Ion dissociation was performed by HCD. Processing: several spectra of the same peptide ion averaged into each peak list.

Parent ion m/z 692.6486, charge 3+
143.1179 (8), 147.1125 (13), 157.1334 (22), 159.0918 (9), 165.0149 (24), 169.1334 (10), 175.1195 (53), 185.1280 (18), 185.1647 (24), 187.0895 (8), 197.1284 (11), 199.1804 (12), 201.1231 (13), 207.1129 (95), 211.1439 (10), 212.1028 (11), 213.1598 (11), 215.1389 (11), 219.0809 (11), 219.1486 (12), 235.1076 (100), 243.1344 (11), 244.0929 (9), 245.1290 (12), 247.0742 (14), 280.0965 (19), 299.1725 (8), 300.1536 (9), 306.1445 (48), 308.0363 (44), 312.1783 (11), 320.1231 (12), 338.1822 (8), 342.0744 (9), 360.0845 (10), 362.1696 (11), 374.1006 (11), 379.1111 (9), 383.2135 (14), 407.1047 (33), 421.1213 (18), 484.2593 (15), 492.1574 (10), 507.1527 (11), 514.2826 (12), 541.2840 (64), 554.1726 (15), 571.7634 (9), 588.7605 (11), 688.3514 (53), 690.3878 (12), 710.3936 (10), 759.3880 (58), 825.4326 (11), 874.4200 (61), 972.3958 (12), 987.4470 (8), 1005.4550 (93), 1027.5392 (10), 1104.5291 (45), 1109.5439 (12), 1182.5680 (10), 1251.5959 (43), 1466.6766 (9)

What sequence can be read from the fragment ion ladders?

Precursor: m/z 692.6486; charge: 3+; neutral mass: 2074.924 Da.

Here is the y series, read from the C-terminus and starting from water plus a proton (19.018):
y1 175.1195: +156.1017 = R
y2 312.1783: +137.0588 = H
y3 383.2135: +71.0352 = A
y4 484.2593: +101.0458 = T
y5 541.2840: +57.0247 = G
y6 688.3514: +147.0674 = F
y7 759.3880: +71.0366 = A
y8 874.4200: +115.0320 = D
y9 1005.4550: +131.0350 = M
y10 1104.5291: +99.0741 = V
y11 1251.5959: +147.0668 = F
Subtract the last y ion from the whole peptide (MH+): 824.34 = an open gap

b ladder from the N-terminus, baseline proton = 1.007:
b2 235.1076: +234.1003 = maybe A + Y, or F + S, or H + P; order not shown
b3 306.1445: +71.0369 = A

From b 306.1445, y 1251.5959 and the neutral mass: 519.20 = an open gap

So far the sequence reads [234.1003 Da]A[519.20 Da]FVMDAFGTAHR, with masses in place of the unread parts.

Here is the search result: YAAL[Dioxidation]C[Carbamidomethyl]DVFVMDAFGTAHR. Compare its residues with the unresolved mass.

234.1003 Da is YA, whose residues add up to 234.100.
519.20 Da is L[Dioxidation]C[Carbamidomethyl]DV, whose residues add up to 519.200.
Its calculated mass is 2074.924 Da, and the precursor gives 2074.924.

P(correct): 99%
Annotation: {"y1": 175.1195, "a2": 207.1129, "int. MD-CO": 219.0809, "b2": 235.1076, "int. MD": 247.0742, "b3": 306.1445, "y2": 312.1783, "int. DVF": 362.1696, "y3": 383.2135, "y4": 484.2593, "y5": 541.2840, "y6": 688.3514, "y7": 759.3880, "y8": 874.4200, "y9-H2O": 987.4470, "y9": 1005.4550, "y10": 1104.5291, "y11": 1251.5959}